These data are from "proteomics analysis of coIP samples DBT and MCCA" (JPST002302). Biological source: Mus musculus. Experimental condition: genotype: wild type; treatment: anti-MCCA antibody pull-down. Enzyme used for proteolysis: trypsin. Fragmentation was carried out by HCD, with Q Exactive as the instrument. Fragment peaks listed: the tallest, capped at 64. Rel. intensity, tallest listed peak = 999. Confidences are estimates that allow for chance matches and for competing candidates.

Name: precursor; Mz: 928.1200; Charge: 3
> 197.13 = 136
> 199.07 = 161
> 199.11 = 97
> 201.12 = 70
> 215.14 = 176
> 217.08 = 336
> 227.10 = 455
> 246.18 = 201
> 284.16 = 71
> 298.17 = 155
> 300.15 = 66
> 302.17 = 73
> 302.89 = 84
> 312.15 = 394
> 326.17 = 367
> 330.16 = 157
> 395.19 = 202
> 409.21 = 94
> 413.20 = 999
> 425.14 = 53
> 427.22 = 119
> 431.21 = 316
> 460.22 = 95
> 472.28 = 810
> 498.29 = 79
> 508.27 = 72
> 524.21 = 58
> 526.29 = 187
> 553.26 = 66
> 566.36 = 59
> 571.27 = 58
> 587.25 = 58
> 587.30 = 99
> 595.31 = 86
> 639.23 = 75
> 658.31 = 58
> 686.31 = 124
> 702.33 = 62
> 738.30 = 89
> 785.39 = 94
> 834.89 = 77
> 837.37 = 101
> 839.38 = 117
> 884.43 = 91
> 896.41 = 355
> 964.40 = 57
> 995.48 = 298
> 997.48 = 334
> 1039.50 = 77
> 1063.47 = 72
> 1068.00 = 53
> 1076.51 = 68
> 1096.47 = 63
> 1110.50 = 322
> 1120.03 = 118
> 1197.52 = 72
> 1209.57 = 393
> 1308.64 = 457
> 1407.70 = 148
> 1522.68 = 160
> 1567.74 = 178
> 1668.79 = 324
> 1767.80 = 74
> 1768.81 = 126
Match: TVTQ(deam)LVAEDGSRVYVVGTAHFSDDSK, probability 60%
Annotated peaks:
- 413.20: b4-H2O
- 312.15: internal VTQ(deam)-H2O
- 997.48: b10-H2O
- 431.21: b4
- 526.29: b5-H2O
- 330.16: internal VTQ(deam)
- 1120.03: y21^2+
- 884.43: y16^2+
- 302.17: b3
- 284.16: b3-H2O
- 201.12: b2
- 300.15: internal VAE